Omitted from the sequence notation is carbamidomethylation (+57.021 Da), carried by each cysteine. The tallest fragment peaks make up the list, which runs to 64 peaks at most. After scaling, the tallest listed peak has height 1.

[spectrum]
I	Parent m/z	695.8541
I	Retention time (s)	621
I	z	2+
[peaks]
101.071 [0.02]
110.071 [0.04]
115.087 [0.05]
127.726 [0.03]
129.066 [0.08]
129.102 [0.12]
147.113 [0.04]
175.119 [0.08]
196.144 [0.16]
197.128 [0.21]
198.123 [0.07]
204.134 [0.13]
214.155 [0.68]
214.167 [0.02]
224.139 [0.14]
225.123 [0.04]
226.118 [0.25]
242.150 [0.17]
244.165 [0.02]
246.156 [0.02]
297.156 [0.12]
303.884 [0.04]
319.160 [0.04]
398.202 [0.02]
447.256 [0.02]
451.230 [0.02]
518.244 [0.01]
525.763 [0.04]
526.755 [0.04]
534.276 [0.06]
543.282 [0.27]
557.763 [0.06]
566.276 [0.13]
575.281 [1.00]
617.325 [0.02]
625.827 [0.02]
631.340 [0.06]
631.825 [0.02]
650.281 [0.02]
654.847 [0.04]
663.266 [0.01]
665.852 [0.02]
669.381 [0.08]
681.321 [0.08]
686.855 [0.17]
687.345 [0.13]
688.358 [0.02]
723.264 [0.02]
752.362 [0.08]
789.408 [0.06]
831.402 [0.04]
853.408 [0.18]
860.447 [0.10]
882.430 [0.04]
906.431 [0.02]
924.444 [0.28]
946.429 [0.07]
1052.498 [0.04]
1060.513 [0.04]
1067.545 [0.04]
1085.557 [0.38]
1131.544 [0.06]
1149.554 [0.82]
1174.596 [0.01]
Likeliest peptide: QIPQATASM[Oxidation]KDGK (confident, 99%)
Modified residues: oxidation on M9
Molecular formula: C57H99N17O21S
Calculated mass: 1389.6922 Da
Error: +1.0 ppm
Intensity explained: 78%
Bonds covered: 11 of 12
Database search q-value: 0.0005
From protein: D-3-phosphoglycerate dehydrogenase (PHGDH, O43175)
Residues: 120-132
Taxon: Homo sapiens
Neutral mass: 1389.694 Da
Order not fixed by the main ion series: S8-M9
Fragment annotation:
101.071 → a1
129.102 → y1-H2O
147.113 → y1
198.123 → internal PQ-CO
204.134 → y2
214.155 → a2
224.139 → b2-H2O
225.123 → b2-NH3
226.118 → internal PQ
242.150 → b2
297.156 → internal PQA
319.160 → y3
398.202 → internal PQAT
447.256 → y4
518.244 → y10-NH3++
526.755 → y10++
543.282 → y11-CH4SO++
566.276 → y11-H2O++
575.281 → y11++
617.325 → y6-CH4SO
631.825 → y12++
681.321 → y6
687.345 → precursor-NH3++
688.358 → y7-CH4SO
752.362 → y7
789.408 → y8-CH4SO
853.408 → y8
860.447 → y9-CH4SO
906.431 → y9-H2O
924.444 → y9
1052.498 → y10
1085.557 → y11-CH4SO
1131.544 → y11-H2O
1149.554 → y11

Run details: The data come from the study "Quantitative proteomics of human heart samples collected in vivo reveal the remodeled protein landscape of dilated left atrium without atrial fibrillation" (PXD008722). Taxonomy: Homo sapiens. Sample details: material: right atrium biopsy; clinical group: mitral valve regurgitation; fraction: 1. Digest: trypsin. Tandem mass spectra were obtained on Q Exactive by means of HCD fragmentation.